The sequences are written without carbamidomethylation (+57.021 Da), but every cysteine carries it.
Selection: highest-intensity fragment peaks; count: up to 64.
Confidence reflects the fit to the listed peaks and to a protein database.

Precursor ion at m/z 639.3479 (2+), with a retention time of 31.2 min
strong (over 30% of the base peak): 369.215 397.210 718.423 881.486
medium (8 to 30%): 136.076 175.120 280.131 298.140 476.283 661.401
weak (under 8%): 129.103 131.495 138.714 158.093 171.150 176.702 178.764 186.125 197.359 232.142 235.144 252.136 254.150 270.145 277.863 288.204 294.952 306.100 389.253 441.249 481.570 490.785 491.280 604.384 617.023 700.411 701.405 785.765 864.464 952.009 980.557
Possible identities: {"[Gln->pyro-Glu]-QSVVYGGKSTIR": "99%"}
Modified residues: cyclisation to pyroglutamate on the N-terminus; Calculated monoisotopic mass: 1276.6776 Da; Mass error: +2.9 ppm; Explained intensity: 88%; Backbone bonds with an ion: 9 of 11; Source protein: U4/U6 small nuclear ribonucleoprotein Prp31 (PRPF31, Q8WWY3); Organism: Homo sapiens; Measured neutral mass: 1276.681 Da; Residues whose order the peaks leave open: Q1-V3
Peak assignments: {"y1 +R": 175.120, "y2 +I": 288.204, "y3 +T": 389.253, "y4 +S": 476.283, "y5 +K": 604.384, "y6 +G": 661.401, "y7 +G": 718.423, "y8 +Y": 881.486, "y8²⁺": 441.249, "y9 +V": 980.557, "y9²⁺": 490.785, "b3 +[Gln->pyro-Glu]-QSV": 298.140, "b4 +V": 397.210, "y1-NH3": 158.093, "y7-H2O": 700.411, "y7-NH3": 701.405, "y8-NH3": 864.464, "b3-H2O": 280.131, "a3": 270.145, "a4": 369.215, "int. GK": 186.125, "imm(Y)": 136.076}

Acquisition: This sample is of Homo sapiens origin. Proteolysis: trypsin. Ions fragmented via HCD.